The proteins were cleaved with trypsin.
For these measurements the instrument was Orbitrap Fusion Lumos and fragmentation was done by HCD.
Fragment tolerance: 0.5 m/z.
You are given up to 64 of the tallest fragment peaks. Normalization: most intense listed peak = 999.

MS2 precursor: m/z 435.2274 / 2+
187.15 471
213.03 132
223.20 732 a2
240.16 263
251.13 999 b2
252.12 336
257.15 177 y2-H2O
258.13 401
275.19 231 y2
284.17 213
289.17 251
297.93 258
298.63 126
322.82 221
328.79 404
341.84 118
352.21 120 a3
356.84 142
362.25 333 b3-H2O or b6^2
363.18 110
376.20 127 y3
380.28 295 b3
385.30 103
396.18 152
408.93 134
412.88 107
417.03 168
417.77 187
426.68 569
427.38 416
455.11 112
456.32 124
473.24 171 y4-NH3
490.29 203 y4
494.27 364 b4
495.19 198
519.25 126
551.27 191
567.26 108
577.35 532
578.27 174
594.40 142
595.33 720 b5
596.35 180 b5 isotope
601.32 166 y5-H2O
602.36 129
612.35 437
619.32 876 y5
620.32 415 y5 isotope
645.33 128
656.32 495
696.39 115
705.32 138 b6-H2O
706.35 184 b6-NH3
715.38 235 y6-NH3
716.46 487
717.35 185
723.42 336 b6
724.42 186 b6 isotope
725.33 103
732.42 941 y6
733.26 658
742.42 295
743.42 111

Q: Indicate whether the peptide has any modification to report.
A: No, nothing to report.

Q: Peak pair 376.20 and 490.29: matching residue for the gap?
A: The distance between the peaks is 114.09, which fits the residue mass of asparagine (N), 114.04.

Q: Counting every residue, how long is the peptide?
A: Residues: 7.

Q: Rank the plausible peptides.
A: HLENTQK
Chance of being right: 99%
Alternatives: n/a

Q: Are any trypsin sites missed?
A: None present.